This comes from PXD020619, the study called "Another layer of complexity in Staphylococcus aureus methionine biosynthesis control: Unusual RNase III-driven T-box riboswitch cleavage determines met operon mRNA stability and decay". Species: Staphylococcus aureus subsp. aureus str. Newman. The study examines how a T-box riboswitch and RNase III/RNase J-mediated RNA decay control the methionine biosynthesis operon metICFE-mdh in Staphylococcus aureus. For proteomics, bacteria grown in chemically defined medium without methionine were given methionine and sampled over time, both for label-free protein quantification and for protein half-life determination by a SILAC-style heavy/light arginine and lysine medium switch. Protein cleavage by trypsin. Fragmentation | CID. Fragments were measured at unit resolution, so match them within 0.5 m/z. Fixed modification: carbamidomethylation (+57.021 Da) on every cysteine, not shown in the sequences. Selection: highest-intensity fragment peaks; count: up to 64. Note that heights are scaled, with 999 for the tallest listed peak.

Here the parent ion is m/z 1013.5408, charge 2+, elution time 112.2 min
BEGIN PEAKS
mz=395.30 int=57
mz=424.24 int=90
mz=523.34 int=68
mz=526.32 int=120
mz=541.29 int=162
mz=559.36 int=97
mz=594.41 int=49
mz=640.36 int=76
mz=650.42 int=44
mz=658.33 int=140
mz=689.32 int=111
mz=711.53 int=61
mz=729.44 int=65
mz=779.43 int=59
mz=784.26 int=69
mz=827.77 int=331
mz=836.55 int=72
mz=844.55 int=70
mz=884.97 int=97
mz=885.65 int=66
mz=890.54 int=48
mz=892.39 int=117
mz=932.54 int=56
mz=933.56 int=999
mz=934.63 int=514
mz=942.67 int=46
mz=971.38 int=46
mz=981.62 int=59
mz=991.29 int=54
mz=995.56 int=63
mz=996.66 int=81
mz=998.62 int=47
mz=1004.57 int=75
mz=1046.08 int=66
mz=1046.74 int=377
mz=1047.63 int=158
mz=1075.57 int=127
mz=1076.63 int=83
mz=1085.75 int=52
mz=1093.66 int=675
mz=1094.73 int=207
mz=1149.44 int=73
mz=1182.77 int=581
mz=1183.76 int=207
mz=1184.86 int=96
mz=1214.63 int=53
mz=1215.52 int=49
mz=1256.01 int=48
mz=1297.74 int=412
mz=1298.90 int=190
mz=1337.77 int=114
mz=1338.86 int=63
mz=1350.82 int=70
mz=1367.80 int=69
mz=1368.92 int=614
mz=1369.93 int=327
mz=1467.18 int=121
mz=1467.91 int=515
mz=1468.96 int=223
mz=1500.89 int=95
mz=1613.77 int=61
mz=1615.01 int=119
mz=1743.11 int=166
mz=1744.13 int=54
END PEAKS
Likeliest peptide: SAVDSVVADK[Label:13C(6)15N(2)]LPFYLEEK[Label:13C(6)15N(2)] 0.99
Mods: a heavy SILAC label on K10 and a heavy SILAC label on K18
Formula: C80[13C]12H144N16[15N]4O30
Precursor error: +1.4 ppm
Intensity explained: 81%
Cleavages seen: 12 of 17
Stretches of unproven order: S1-V3, S5-V6, L15-E16, E17-K18
Fragment annotation: 526.32 = y4; 689.32 = y5; 836.55 = y6; 933.56 = y7; 1046.74 = y8; 1182.77 = y9; 1297.74 = y10; 1368.92 = y11; 1467.91 = y12; 827.77 = y14++; 884.97 = y15++; 559.36 = b6; 658.33 = b7; 729.44 = b8; 844.55 = b9; 1093.66 = b11; 1337.77 = b13; 1500.89 = b14; 1743.11 = b16; 395.30 = y3-H2O; 1350.82 = y11-H2O; 541.29 = b6-H2O; 640.36 = b7-H2O; 711.53 = b8-H2O; 1075.57 = b11-H2O; 1004.57 = p-H2O++; 934.63 = y7 M+1; 1047.63 = y8 M+1; 1094.73 = b11 M+1; 1183.76 = y9 M+1; 1298.90 = y10 M+1; 1338.86 = b13 M+1; 1369.93 = y11 M+1; 1468.96 = y12 M+1; 1744.13 = b16 M+1